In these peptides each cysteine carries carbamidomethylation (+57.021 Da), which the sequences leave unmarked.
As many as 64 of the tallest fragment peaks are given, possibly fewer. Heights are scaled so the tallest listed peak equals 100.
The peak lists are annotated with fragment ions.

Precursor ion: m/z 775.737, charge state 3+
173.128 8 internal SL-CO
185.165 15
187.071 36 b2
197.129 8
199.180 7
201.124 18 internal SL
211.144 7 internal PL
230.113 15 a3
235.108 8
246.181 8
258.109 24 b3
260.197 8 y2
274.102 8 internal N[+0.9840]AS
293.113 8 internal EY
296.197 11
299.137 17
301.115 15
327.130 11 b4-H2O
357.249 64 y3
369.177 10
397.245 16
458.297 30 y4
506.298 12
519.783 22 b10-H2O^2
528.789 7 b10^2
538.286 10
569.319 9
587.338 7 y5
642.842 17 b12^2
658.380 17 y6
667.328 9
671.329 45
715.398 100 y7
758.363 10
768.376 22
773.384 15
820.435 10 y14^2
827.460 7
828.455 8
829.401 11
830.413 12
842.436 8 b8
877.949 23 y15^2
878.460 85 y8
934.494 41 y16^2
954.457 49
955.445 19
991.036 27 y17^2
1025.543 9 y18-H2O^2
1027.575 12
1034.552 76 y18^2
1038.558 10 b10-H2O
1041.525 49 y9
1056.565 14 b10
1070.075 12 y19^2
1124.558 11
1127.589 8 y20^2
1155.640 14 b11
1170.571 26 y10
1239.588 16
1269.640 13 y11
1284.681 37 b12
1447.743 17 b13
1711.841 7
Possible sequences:
  AN[+0.9840]ASLLDRITVEYYGAETPLK	0.98
PTMs: deamidation on N2 | Theoretical neutral mass: 2324.1900 Da | Matched intensity: 69% | Neutral mass: 2324.189 Da | Order not shown by the fragments: I9-T10, L20-K21

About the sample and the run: Sample from Synechocystis sp. PCC 6803 substr. GT-I. Sample details: strain: PCC 6803 substrain GT-I; material: cells; medium: BG-11; setting: turbidostat photobioreactor, artificial day-night light regime, 7% CO2. Digestion of the proteins employed trypsin. The spectra come from Q Exactive HF, and fragmentation was by HCD.